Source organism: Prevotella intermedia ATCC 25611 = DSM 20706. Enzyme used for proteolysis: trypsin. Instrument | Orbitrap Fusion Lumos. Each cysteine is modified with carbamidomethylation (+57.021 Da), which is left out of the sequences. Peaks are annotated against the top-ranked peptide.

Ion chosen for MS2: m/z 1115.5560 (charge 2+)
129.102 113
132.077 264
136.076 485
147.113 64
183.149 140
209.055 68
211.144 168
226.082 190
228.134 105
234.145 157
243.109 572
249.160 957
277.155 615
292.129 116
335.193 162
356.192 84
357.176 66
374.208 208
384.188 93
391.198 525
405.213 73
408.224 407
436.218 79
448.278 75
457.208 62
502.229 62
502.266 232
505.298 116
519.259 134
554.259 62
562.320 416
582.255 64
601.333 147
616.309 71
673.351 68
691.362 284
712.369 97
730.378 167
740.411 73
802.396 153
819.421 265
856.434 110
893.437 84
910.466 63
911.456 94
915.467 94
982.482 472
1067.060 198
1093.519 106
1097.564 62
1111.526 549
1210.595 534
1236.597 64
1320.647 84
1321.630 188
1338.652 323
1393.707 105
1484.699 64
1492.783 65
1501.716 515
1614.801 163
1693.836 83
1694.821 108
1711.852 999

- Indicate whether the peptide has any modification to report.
  The answer is no.

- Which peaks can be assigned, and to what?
  147.113 (y1 +K), 234.145 (y2 +S), 335.193 (y3 +T), 448.278 (y4 +L), 505.298 (y5 +G), 562.320 (y6 +G), 691.362 (y7 +E), 819.421 (y8 +Q), 982.482 (y9 +Y), 1111.526 (y10 +E), 1210.595 (y11 +V), 1338.652 (y12 +Q), 1501.716 (y13 +Y), 1614.801 (y14 +I), 1711.852 (y15 +P), 856.434 (y15(2+)), 277.155 (b2 +YI), 391.198 (b3 +N), 519.259 (b4 +Q), 616.309 (b5 +P), 129.102 (y1-H2O), 673.351 (y7-H2O), 802.396 (y8-NH3), 1093.519 (y10-H2O), 1320.647 (y12-H2O), 1321.630 (y12-NH3), 1484.699 (y13-NH3), 1693.836 (y15-H2O), 1694.821 (y15-NH3), 911.456 (y16-H2O(2+)), 502.229 (b4-NH3), 712.369 (b6-NH3), 249.160 (a2), 183.149 (internal PI-CO), 211.144 (internal PI), 228.134 (internal IN), 243.109 (internal NQ), 292.129 (internal YQ), 356.192 (internal INQ), 357.176 (internal QVE), 374.208 (internal PIY), 405.213 (internal IYQ), 502.266 (internal QPIY), 601.333 (internal PIYQV), 730.378 (internal PIYQVE), 136.076 (immonium Y)

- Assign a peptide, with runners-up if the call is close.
  YINQPIYQVEYQEGGLTSK
Confidence: 0.99

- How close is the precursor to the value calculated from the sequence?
  +0.9 ppm, based on a calculated m/z of 1115.5550.

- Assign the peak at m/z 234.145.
  That's y2 at m/z 234.145, in other words the last 2 residues (SK), charge 1+.